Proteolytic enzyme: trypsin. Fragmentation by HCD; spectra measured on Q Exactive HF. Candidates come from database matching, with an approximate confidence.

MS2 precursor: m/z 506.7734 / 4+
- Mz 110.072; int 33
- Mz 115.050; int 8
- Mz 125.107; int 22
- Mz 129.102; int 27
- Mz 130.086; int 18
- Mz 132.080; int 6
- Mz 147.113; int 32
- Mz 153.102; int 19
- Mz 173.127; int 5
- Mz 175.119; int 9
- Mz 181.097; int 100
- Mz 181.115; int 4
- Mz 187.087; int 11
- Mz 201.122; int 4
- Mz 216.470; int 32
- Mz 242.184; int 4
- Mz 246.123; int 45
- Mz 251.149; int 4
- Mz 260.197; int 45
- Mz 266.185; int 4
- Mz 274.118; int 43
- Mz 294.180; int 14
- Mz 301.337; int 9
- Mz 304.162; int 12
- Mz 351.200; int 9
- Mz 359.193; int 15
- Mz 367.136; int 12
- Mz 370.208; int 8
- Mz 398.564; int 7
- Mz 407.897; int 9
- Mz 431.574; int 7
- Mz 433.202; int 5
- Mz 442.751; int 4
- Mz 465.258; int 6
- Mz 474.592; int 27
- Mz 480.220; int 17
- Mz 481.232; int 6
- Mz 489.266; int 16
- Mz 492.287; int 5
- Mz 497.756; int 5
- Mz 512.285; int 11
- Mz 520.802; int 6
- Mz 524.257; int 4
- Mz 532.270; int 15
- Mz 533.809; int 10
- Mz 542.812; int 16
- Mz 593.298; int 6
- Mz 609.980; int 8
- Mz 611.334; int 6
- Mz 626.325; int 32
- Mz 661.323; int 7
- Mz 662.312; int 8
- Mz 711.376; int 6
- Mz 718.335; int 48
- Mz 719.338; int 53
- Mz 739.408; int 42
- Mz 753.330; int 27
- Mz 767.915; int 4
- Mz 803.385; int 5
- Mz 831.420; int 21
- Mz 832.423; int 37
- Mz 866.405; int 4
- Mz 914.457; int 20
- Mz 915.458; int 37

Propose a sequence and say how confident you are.
GQRRSSVLVTHAELMPDK (confident, 99%)

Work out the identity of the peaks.
  110.07 immonium H
  129.10 y1-H2O
  130.09 y1-NH3
  147.11 y1
  359.19 y3
  407.90 b11 3+
  431.57 b12 3+
  442.75 b8 2+
  474.59 b13 3+
  492.29 b9 2+
  512.29 b14 3+
  533.81 b10-H2O 2+
  542.81 b10 2+
  611.33 b11 2+
  711.38 b13 2+
  767.92 b14 2+
  803.39 y7
Probably mixed in: SWLHNDLK/2 at m/z 506.76, with y2 260.20, b2 274.12, y4 489.27, b4 524.26, y5 626.33, y6 739.41, b6 753.33, b7 866.41